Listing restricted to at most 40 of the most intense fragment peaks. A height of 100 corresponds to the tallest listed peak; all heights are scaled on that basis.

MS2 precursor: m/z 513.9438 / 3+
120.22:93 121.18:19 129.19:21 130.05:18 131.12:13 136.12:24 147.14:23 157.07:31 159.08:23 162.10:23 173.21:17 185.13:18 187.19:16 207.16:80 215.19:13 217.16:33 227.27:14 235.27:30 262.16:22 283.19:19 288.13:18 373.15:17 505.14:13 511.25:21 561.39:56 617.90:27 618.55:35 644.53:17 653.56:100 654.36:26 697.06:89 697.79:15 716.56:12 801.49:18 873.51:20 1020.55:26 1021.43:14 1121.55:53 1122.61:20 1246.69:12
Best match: FSALTFLRVDQDK, high
Mods: none; Precursor error: +0.2 ppm; Intensity explained: 70%; Bonds covered: 9 of 12; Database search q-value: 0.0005; Protein: SPARC-related modular calcium-binding protein 2 (SMOC2, Q9H3U7); Location: 24-36; Precursor neutral mass: 1538.810 Da; Residues whose order the peaks leave open: L7-V9, D10-Q11
Fragment matches: Imm-F at 120.22, y(1)-H2O at 129.19, y(1) at 147.14, a(2) at 207.16, b(2)-H2O at 217.16, b(2) at 235.27, y(2) at 262.16, b(3)-H2O at 288.13, y(3)-NH3 at 373.15, y(4) at 505.14, y(8)^2+ at 511.25, y(9)^2+ at 561.39, y(10)^2+ at 617.90, y(11)-H2O^2+ at 644.53, y(11)^2+ at 653.56, y(12)^2+ at 697.06, b(12)^2+ at 697.79, y(7) at 873.51, y(8) at 1020.55, y(8) M+1 at 1021.43, y(9) at 1121.55, y(9) M+1 at 1122.61

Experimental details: The sample originates from Homo sapiens. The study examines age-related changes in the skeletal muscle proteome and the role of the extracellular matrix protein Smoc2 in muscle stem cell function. enzyme=trypsin. Mass spectrometer used: Orbitrap Fusion Lumos. The fragment scans are low resolution (about ±0.5 m/z).